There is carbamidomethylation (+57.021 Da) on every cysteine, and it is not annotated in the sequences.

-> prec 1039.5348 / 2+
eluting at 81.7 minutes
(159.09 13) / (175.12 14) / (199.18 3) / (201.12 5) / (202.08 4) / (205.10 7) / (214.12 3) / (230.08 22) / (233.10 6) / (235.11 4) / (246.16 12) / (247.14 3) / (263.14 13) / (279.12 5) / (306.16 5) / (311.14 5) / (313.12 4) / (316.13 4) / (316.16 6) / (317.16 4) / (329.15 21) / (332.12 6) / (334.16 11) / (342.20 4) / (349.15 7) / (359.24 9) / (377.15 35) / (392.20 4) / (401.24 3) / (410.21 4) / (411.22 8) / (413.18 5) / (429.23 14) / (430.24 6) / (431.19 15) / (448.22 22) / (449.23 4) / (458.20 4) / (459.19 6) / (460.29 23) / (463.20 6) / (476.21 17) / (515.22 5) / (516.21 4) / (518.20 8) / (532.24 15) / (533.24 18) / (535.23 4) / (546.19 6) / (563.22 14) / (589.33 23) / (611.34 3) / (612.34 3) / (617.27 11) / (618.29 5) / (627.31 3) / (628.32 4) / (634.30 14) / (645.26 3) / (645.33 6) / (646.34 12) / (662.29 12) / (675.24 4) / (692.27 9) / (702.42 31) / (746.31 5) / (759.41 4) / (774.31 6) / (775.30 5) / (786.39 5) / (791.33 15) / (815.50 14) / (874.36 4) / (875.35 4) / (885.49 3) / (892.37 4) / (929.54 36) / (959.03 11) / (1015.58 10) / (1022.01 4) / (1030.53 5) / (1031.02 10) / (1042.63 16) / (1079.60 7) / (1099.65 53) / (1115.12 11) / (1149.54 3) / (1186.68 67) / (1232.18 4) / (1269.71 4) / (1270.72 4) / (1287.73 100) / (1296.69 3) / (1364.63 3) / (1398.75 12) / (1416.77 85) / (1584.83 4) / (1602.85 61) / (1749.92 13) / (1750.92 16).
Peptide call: VN(+0.98)NFWETSGLNILETLAR
Confidence: 70%
Alternatives: VNN(+0.98)FWETSGLNILETLAR (prob. 30%)
Localization is not certain.
Source protein: Fatty acid metabolism regulator protein (fadR, Q7N3Z5)
Location: 71-88
Species: Photorhabdus laumondii
Neutral mass: 2077.055 Da
Peaks accounted for (first sequence): {"immonium W": 159.09, "y1": 175.12, "int N(+0.98)N-CO": 202.08, "int N(+0.98)N": 230.08, "y2": 246.16, "int FW-CO": 306.16, "b3-H2O": 311.14, "int WE": 316.13, "b3": 329.15, "int FW": 334.16, "y3": 359.24, "int N(+0.98)NF": 377.15, "a4": 448.22, "a4 isotope": 449.23, "b4-H2O": 458.20, "b4-NH3": 459.19, "y4": 460.29, "int FWE": 463.20, "b4": 476.21, "int N(+0.98)NFW": 563.22, "y5": 589.33, "a5": 634.30, "b5-NH3": 645.26, "b5": 662.29, "y6": 702.42, "b6-NH3": 774.31, "b6": 791.33, "y7": 815.50, "b7-NH3": 875.35, "y8": 929.54, "precursor-H2O^2": 1030.53, "precursor-NH3^2": 1031.02, "y9": 1042.63, "y10": 1099.65, "y11": 1186.68, "y12-H2O": 1269.71, "y12-H2O isotope": 1270.72, "y12": 1287.73, "y13-H2O": 1398.75, "y13": 1416.77, "y14-H2O": 1584.83, "y14": 1602.85, "y15": 1749.92, "y15 isotope": 1750.92}

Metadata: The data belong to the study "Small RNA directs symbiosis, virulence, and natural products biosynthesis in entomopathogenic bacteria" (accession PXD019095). Taxon: Photorhabdus laumondii. Enzymatic digestion was performed using trypsin. Instrument for these spectra: Q Exactive.